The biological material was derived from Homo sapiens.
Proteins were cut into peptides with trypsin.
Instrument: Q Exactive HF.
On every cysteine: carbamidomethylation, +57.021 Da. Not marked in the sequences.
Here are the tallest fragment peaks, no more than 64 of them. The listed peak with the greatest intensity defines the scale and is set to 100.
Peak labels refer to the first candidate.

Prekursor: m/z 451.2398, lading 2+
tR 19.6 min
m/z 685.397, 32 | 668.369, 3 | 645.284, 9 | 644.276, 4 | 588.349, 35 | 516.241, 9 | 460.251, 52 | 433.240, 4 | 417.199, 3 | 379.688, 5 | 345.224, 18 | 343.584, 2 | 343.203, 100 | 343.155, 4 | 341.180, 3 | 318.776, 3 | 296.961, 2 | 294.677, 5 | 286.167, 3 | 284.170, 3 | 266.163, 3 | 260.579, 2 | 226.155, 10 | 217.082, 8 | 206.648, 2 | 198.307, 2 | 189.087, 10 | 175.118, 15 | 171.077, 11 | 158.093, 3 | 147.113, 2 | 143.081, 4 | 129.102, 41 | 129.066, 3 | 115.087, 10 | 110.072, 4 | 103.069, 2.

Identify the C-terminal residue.
Arginine, symbol R.

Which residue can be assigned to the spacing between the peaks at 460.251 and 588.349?
The gap is 128.098, which matches lysine (K), residue mass 128.095.

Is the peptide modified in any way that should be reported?
None.

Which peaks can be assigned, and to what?
y1 +R = 175.118; y3 +VA = 345.224; y4 +D = 460.251; y5 +K = 588.349; y5^2 = 294.677; y6 +P = 685.397; y6^2 = 343.203; b2 +TD = 217.082; y1-NH3 = 158.093; y5-NH3^2 = 286.167; y6-NH3 = 668.369; a2 = 189.087; internal PK = 226.155; internal DPK = 341.180

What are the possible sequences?
TDPKDVAR, probability 99%

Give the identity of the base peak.
That peak, m/z 343.203, is y6^2: the last 6 residues (PKDVAR), charge 2+.

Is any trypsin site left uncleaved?
1 (after K4).